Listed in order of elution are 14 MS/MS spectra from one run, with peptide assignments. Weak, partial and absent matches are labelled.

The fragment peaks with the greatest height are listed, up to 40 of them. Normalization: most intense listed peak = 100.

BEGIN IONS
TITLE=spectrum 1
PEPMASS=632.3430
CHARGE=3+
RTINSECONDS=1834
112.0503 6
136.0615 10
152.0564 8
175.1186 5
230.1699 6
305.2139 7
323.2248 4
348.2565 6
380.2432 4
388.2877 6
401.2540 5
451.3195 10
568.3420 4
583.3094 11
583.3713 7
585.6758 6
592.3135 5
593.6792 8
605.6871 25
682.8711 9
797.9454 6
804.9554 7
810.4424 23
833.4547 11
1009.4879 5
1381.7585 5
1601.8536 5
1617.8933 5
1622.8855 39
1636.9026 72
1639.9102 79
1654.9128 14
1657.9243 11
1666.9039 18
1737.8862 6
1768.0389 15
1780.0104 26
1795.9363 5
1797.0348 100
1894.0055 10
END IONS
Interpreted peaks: 451.32: y(1) +K[TMTpro], 401.25: b(4)(2+), 305.21: cleaved tag
Possible peptides:
1. [TMTpro]-SRPRSQY[Phospho]NAK[TMTpro] | less likely
2. [TMTpro]-SRPRS[Phospho]QYNAK[TMTpro] | less likely
These differ only in where the modification sits.
Precursor neutral mass: 1894.007 Da

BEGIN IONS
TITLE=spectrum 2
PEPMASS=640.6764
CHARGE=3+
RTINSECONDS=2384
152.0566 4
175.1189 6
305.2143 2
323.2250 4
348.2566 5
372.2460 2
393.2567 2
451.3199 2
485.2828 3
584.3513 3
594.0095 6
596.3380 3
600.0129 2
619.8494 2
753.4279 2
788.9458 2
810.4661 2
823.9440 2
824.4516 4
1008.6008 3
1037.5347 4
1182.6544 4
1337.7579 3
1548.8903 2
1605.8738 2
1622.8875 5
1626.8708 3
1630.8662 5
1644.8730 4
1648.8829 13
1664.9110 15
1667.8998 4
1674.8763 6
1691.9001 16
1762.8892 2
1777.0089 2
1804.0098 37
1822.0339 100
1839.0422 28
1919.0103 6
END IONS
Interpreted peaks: 175.12: y(1) +R, 485.28: y(5), 584.35: y(6) +V, 393.26: b(4)(2+), 1674.88: b(13), 1037.53: y(11)-H3PO4, 1008.60: b(7)-H3PO4, 619.85: b(9)-H3PO4(2+), 1337.76: b(10)-H3PO4, 753.43: b(12)-H3PO4(2+), 788.95: b(13)-H3PO4(2+), 305.21: cleaved tag
Possible peptides:
1. [TMTpro]-RAPRPGS[Phospho]TEVPAAAR | more likely than not
2. [TMTpro]-RAPRPGST[Phospho]EVPAAAR | less likely
These differ only in where the modification sits.
Precursor neutral mass: 1919.007 Da

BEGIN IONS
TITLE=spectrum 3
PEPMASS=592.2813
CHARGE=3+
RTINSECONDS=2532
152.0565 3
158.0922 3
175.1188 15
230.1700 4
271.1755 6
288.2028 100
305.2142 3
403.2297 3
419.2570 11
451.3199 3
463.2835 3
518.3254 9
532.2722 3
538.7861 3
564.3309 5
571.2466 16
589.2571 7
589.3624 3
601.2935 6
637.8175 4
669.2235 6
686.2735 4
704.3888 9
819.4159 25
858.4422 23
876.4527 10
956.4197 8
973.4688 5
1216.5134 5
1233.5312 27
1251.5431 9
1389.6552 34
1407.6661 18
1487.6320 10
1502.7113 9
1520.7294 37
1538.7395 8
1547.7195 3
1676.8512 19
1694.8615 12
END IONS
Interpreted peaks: 175.12: y(1) +R, 288.20: y(2) +L, 403.23: y(3) +D, 532.27: y(4) +E, 956.42: y(7) +TRS[Phospho], 419.26: b(1) +[TMTpro]-N, 518.33: b(2) +V, 589.36: b(3) +A, 704.39: b(4) +D, 819.42: b(5) +D, 538.79: b(7)(2+) +TR, 1487.63: b(10) +S[Phospho]ED, 158.09: y(1)-NH3, 271.18: y(2)-NH3, 601.29: y(5)-H3PO4, 858.44: y(7)-H3PO4, 973.47: y(8)-H3PO4, 637.82: b(9)-H3PO4(2+), 1389.66: b(10)-H3PO4, 305.21: cleaved tag
Possible peptides:
1. [TMTpro]-NVADDTRS[Phospho]EDLR | almost certain
Modifications: a TMTpro tag on the N-terminus and phosphorylation on S8; Mass error: +0.1 ppm; Precursor neutral mass: 1773.822 Da; Order not shown by the fragments: T6-R7

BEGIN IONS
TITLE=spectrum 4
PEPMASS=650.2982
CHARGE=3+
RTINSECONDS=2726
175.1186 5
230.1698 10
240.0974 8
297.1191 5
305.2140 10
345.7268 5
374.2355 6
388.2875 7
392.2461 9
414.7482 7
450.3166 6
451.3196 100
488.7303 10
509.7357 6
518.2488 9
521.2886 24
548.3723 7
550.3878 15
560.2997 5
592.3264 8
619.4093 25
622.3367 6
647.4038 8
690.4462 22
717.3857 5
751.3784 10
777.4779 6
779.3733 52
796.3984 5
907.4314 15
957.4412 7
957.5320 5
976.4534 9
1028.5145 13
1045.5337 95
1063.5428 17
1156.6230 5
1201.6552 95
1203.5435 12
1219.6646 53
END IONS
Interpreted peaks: 451.32: y(1) +K[TMTpro], 550.39: y(2) +V, 717.39: y(3) +S[Phospho], 392.25: b(1) +[TMTpro]-S, 521.29: b(2) +E, 779.37: b(4) +EE, 907.43: b(5) +Q, 619.41: y(3)-H3PO4, 690.45: y(4)-H3PO4, 345.73: y(4)-H3PO4(2+), 777.48: y(5)-H3PO4, 976.45: b(6)-H3PO4, 622.34: a(3), 751.38: a(4), 305.21: cleaved tag
Possible peptides:
1. [TMTpro]-SEEEQS[Phospho]SAS[Phospho]VK[TMTpro] | almost certain
Modifications: a TMTpro tag on the N-terminus, phosphorylation on S6, phosphorylation on S9 and a TMTpro tag on K11; Mass error: +0.1 ppm; Precursor neutral mass: 1947.873 Da; Order not shown by the fragments: S6-A8

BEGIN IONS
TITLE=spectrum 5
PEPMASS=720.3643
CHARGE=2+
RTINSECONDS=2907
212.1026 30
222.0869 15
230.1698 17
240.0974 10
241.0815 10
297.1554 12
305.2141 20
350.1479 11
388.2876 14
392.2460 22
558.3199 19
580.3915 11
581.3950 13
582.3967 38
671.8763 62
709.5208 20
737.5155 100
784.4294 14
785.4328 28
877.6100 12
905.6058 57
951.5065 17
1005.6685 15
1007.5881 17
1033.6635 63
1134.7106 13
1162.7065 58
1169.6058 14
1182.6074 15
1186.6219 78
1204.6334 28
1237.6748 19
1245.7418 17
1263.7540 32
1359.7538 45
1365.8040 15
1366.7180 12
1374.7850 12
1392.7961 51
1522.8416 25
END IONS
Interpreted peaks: 784.43: y(8), 392.25: b(1) +[TMTpro]-S, 558.32: b(3)-H3PO4, 305.21: cleaved tag
Possible peptides:
1. [TMTpro]-SPS[Phospho]PALSGSPR | about even
Precursor neutral mass: 1438.714 Da

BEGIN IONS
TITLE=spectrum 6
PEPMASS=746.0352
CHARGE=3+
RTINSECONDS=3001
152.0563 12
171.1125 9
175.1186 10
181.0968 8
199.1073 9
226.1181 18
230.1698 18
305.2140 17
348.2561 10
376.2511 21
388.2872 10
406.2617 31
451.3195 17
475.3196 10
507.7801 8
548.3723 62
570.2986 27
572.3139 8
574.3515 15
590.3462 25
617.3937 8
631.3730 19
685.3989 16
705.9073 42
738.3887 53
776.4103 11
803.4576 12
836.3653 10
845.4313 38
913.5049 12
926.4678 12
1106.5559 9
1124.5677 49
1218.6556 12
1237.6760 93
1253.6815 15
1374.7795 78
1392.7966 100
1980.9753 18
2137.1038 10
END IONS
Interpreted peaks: 175.12: y(1) +R, 836.37: y(8), 406.26: b(1) +[TMTpro]-T, 574.35: b(3) +PA, 631.37: b(4) +G, 913.50: b(7) +GPQ, 570.30: y(6)-H3PO4, 738.39: y(8)-H3PO4, 926.47: y(10)-H3PO4, 1124.57: y(12)-H3PO4, 475.32: a(2), 226.12: int(PAG), 305.21: cleaved tag
Possible peptides:
1. [TMTpro]-TPAGGPQTPTSTPAPGS[Phospho]ATR | about even
2. [TMTpro]-TPAGGPQTPTSTPAPGSAT[Phospho]R | less likely
These differ only in where the modification sits.
Precursor neutral mass: 2235.084 Da

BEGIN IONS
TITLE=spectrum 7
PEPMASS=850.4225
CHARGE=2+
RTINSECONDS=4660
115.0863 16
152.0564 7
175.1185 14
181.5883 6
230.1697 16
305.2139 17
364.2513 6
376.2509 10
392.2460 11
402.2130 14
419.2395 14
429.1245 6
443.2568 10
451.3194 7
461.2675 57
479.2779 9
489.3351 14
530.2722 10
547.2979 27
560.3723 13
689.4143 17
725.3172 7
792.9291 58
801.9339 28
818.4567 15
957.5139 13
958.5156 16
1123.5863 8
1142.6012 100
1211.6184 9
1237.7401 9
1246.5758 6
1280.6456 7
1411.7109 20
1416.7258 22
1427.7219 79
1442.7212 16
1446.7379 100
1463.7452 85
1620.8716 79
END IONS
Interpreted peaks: 175.12: y(1) +R, 419.24: y(3) +PF, 547.30: y(4) +Q, 957.51: y(8), 392.25: b(1) +[TMTpro]-S, 479.28: b(2) +S, 402.21: y(3)-NH3, 530.27: y(4)-NH3, 1123.59: y(10)-H3PO4, 461.27: b(2)-H2O, 725.32: b(4)-H2O, 364.25: a(1), 305.21: cleaved tag
Possible peptides:
1. [TMTpro]-SSPS[Phospho]PALEQPFR | more likely than not
2. [TMTpro]-SS[Phospho]PSPALEQPFR | less likely
These differ only in where the modification sits.
Precursor neutral mass: 1698.830 Da

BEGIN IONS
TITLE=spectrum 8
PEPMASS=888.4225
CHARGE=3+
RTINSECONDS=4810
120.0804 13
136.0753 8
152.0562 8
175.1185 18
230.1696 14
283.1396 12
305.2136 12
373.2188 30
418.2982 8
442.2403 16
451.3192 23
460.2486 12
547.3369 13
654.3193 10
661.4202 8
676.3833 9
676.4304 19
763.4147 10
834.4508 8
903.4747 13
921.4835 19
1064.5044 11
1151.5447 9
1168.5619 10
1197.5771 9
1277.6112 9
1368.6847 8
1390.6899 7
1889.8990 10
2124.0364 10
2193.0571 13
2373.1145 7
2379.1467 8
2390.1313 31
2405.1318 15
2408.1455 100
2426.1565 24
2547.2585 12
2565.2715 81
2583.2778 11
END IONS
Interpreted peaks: 175.12: y(1) +R, 373.22: y(3) +PT, 418.30: b(1) +[TMTpro]-L, 547.34: b(2) +E, 676.38: b(3) +E, 763.41: b(4) +S, 834.45: b(5) +A, 921.48: b(6) +S, 2124.04: b(17), 442.24: y(4)-H3PO4, 654.32: y(6)-H3PO4, 1168.56: y(11)-H3PO4, 1368.68: y(13)-H3PO4, 1889.90: y(18)-H3PO4, 903.47: b(6)-H2O, 2193.06: b(18)-H3PO4, 120.08: immonium F, 305.21: cleaved tag
Possible peptides:
1. [TMTpro]-LEESASFESLSPSSRPDS[Phospho]PTR | highly likely
Modifications: a TMTpro tag on the N-terminus and phosphorylation on S18; Mass error: +0.3 ppm; Precursor neutral mass: 2662.246 Da; Order not shown by the fragments: F7-D17, P19-T20

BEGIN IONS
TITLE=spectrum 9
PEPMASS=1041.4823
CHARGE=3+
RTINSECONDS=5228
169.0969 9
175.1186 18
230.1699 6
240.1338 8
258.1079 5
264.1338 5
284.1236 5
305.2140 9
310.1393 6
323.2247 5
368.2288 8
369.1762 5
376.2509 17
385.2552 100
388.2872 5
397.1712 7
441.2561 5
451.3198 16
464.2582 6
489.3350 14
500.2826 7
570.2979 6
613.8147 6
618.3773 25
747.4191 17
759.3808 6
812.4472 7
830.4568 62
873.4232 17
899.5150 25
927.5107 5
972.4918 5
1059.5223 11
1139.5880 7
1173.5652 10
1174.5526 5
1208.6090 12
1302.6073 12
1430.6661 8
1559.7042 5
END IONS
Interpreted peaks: 175.12: y(1) +R, 385.26: y(3) +PL, 500.28: y(4) +D, 759.38: y(6) +C[Carbamidomethyl]V, 873.42: y(7) +N, 972.49: y(8) +V, 1059.52: y(9) +S, 1173.57: y(10) +N, 1302.61: y(11) +E, 1430.67: y(12) +Q, 1559.70: y(13) +E, 376.25: b(1) +[TMTpro]-A, 489.34: b(2) +L, 618.38: b(3) +E, 747.42: b(4) +E, 368.23: y(3)-NH3, 830.46: b(5)-H3PO4, 927.51: b(6)-H3PO4, 1139.59: b(8)-H3PO4, 169.10: int(PA), 240.13: int(PAA), 258.11: int(EQ), 310.14: int(PPD), 369.18: int(PAAE), 397.17: int(PPDS), 305.21: cleaved tag
Possible peptides:
1. [TMTpro]-ALEET[Phospho]PPDSPAAEQENSVNC[Carbamidomethyl]VDPLR | almost certain
Modifications: a TMTpro tag on the N-terminus, phosphorylation on T5 and carbamidomethylation on C20; Mass error: +0.5 ppm; Precursor neutral mass: 3121.425 Da; Order not shown by the fragments: T5-A12, C20-V21, P23-L24

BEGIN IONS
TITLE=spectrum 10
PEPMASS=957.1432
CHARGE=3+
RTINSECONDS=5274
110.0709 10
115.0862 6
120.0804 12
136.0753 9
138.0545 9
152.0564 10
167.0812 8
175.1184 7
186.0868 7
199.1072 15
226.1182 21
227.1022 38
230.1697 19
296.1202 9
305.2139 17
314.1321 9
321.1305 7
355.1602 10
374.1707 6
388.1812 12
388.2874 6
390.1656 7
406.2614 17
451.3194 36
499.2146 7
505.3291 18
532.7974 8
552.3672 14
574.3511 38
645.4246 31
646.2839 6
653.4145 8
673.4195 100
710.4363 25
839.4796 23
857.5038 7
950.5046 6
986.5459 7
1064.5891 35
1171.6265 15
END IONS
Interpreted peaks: 451.32: y(1) +K[TMTpro], 552.37: y(2) +T, 653.41: y(3) +T, 710.44: y(4) +G, 839.48: y(5) +E, 1064.59: y(7) +PQ, 532.80: y(7)(2+), 406.26: b(1) +[TMTpro]-T, 505.33: b(2) +V, 950.50: y(6)-NH3, 574.35: b(3)-H3PO4, 673.42: b(4)-H3PO4, 857.50: b(6)-H3PO4, 986.55: b(7)-H3PO4, 1171.63: b(9)-H3PO4, 186.09: int(GQ), 199.11: int(PE-CO), 226.12: int(PQ), 227.10: int(PE), 314.13: int(PSE), 355.16: int(PQE), 374.17: int(FPE), 390.17: int(PEY), 499.21: int(PSEGQ), 646.28: int(PSEGQF), 120.08: immonium F, 136.08: immonium Y, 305.21: cleaved tag
Possible peptides:
1. [TMTpro]-TVS[Phospho]VPSEGQFPEYPQEGTTK[TMTpro] | almost certain
Modifications: a TMTpro tag on the N-terminus, phosphorylation on S3 and a TMTpro tag on K20; Mass error: -0.1 ppm; Precursor neutral mass: 2868.408 Da; Order not shown by the fragments: S3-Y13, P14-Q15

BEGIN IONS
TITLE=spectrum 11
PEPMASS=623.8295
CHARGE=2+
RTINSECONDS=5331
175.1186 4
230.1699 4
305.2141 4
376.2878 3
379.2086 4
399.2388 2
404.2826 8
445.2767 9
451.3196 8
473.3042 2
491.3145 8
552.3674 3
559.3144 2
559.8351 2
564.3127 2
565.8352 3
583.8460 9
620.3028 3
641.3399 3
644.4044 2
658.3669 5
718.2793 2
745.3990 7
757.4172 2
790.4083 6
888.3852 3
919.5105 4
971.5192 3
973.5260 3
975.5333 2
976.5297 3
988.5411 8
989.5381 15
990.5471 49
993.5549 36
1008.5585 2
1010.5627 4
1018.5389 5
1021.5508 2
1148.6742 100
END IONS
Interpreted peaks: 175.12: y(1) +R, 379.21: y(3) +FG, 404.28: b(1) +[TMTpro]-V, 491.31: b(2) +S, 658.37: y(6)-H3PO4, 745.40: y(7)-H3PO4, 473.30: b(2)-H2O, 376.29: a(1), 305.21: cleaved tag
Possible peptides:
1. [TMTpro]-VSPLS[Phospho]FGR | highly likely
Modifications: a TMTpro tag on the N-terminus and phosphorylation on S5; Mass error: +0.1 ppm; Precursor neutral mass: 1245.644 Da; Order not shown by the fragments: P3-S5, F6-G7

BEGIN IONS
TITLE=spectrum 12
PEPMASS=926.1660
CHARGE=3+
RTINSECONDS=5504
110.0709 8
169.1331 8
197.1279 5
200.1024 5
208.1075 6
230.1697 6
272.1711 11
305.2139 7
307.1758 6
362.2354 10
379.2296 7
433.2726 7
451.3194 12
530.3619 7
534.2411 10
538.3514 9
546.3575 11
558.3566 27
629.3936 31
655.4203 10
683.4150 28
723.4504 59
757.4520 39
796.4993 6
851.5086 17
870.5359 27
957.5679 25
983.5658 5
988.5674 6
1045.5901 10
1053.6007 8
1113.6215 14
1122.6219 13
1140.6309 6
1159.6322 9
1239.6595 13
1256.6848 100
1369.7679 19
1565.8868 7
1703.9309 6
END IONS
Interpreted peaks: 272.17: y(2) +PR, 723.45: y(6), 851.51: y(7) +Q, 988.57: y(8) +H, 1045.59: y(9) +G, 1159.63: y(10) +N, 1256.68: y(11) +P, 1369.77: y(12) +L, 1565.89: y(14) +PV, 362.24: b(1) +[TMTpro]-G, 558.36: b(3) +PV, 629.39: b(4) +A, 757.45: b(5) +Q, 870.54: b(6) +L, 957.57: b(7) +S, 1239.66: y(11)-NH3, 1113.62: b(9)-H3PO4, 530.36: a(3), 169.13: int(PV-CO), 197.13: int(PV), 200.10: int(AQ), 534.24: int(PNGHQ), 110.07: immonium H, 305.21: cleaved tag
Possible peptides:
1. [TMTpro]-GPVAQLSSS[Phospho]PVLPNGHQPLLQPR | highly likely
2. [TMTpro]-GPVAQLSS[Phospho]SPVLPNGHQPLLQPR | less likely
These differ only in where the modification sits.
Modifications: a TMTpro tag on the N-terminus and phosphorylation on S9; Mass error: +0.1 ppm; Precursor neutral mass: 2775.476 Da; Order not shown by the fragments: P2-V3, S8-S9, P10-V11, P18-Q21, P22-R23

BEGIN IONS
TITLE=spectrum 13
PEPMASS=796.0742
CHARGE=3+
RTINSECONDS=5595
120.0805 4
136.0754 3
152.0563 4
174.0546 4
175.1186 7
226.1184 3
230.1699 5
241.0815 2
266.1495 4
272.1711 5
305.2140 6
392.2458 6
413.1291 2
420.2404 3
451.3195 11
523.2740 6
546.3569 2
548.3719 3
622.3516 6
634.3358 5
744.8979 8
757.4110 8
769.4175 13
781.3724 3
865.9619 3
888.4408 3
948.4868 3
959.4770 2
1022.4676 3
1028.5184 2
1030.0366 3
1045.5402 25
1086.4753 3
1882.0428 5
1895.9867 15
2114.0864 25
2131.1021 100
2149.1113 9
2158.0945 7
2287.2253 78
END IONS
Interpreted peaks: 175.12: y(1) +R, 948.49: y(9), 1045.54: y(10) +P, 523.27: y(10)(2+), 744.90: y(14)(2+), 865.96: y(16)(2+) +LE, 392.25: b(1) +[TMTpro]-S, 1028.52: y(10)-NH3, 622.35: b(9)-H3PO4(2+), 888.44: b(14)-NH3(2+), 120.08: immonium F, 305.21: cleaved tag
Possible peptides:
1. [TMTpro]-SPS[Phospho]LESLSRPPSLGFGNTR | highly likely
2. [TMTpro]-S[Phospho]PSLESLSRPPSLGFGNTR | less likely
These differ only in where the modification sits.
Modifications: a TMTpro tag on the N-terminus and phosphorylation on S3; Mass error: -0.3 ppm; Precursor neutral mass: 2385.201 Da; Order not shown by the fragments: P2-S3, L4-E5, S6-R9, P11-T18

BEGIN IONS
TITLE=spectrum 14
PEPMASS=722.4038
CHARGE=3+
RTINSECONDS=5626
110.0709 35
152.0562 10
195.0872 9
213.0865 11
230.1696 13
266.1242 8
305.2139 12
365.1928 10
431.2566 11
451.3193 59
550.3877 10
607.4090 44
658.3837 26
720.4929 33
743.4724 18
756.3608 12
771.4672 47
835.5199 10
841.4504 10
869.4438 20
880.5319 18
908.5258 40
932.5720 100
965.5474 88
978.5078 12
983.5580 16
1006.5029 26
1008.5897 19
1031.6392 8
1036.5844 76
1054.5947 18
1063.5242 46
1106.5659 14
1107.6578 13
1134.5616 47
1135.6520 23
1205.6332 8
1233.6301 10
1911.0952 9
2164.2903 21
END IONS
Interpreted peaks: 451.32: y(1) +K[TMTpro], 550.39: y(2) +V, 607.41: y(3) +G, 720.49: y(4) +I, 835.52: y(5) +D, 932.57: y(6) +P, 1031.64: y(7) +V, 756.36: b(5), 869.44: b(6) +L, 1006.50: b(7) +H, 1063.52: b(8) +G, 1134.56: b(9) +A, 1233.63: b(10) +V, 431.26: b(2)-H3PO4, 658.38: b(5)-H3PO4, 771.47: b(6)-H3PO4, 908.53: b(7)-H3PO4, 965.55: b(8)-H3PO4, 1036.58: b(9)-H3PO4, 1135.65: b(10)-H3PO4, 841.45: a(6), 978.51: a(7), 1106.57: a(9), 1205.63: a(10), 195.09: int(HG), 213.09: int(PD), 266.12: int(HGA), 365.19: int(GLHG), 110.07: immonium H, 305.21: cleaved tag
Possible peptides:
1. [TMTpro]-GS[Phospho]GLGLHGAVPDIGVK[TMTpro] | almost certain
Modifications: a TMTpro tag on the N-terminus, phosphorylation on S2 and a TMTpro tag on K16; Mass error: -0.3 ppm; Precursor neutral mass: 2164.190 Da; Order not shown by the fragments: G1-G5

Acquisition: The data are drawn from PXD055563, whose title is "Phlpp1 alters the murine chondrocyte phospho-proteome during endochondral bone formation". This sample is of Mus musculus origin. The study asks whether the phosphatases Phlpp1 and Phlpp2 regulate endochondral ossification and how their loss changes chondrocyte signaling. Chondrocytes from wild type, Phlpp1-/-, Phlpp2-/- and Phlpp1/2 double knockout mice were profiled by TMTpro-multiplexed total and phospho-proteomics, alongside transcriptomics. Protein cleavage by trypsin. Note that the instrument was Orbitrap Fusion Lumos.